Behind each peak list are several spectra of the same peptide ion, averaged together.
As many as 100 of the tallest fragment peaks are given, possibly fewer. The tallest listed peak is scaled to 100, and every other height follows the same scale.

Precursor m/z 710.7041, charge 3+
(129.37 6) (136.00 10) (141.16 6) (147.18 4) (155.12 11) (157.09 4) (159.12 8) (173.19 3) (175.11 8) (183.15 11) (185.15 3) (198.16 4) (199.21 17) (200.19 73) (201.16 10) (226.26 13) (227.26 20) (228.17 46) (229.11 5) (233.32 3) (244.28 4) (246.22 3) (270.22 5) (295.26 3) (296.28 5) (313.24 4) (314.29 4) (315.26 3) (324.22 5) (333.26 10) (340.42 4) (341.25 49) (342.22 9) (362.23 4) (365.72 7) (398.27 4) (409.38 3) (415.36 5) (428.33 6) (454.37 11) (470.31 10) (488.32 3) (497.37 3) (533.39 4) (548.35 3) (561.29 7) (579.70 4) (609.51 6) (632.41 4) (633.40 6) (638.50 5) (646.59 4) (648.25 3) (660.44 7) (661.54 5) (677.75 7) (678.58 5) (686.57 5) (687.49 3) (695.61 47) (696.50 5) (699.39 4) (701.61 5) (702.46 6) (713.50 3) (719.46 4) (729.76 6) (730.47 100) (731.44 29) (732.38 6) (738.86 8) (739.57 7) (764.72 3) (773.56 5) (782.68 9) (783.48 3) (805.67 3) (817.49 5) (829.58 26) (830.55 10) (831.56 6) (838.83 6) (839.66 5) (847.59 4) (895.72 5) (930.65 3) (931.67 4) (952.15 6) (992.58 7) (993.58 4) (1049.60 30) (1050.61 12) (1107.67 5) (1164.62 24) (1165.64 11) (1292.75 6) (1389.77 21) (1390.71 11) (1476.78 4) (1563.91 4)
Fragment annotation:
175.11 y1
246.22 y2
333.26 y3
470.31 y4
633.40 y5
730.47 y6
365.72 y6++
829.58 y7
992.58 y8
1049.60 y9
1164.62 y10
1292.75 y11
1389.77 y12
695.61 y12++
1476.78 y13
738.86 y13++
1563.91 y14
782.68 y14++
895.72 y16++
952.15 y17++
228.17 b2
341.25 b3
454.37 b4
324.22 b3-NH3
200.19 a2
313.24 a3
136.00 imm. Y
731.44 y6 iso1
830.55 y7 iso1
993.58 y8 iso1
1050.61 y9 iso1
1165.64 y10 iso1
1390.71 y12 iso1
Putative IDs:
1. NIILLSSPQDGYVPYHSAR, probability 99%
Formula: C96H148N26O29 | Calculated monoisotopic mass: 2129.0906 Da | Cleavages seen: 17 of 18

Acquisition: The biological source of the sample is Zea mays. The method of fragmentation was HCD. The fragment scans are low resolution (about ±0.5 m/z).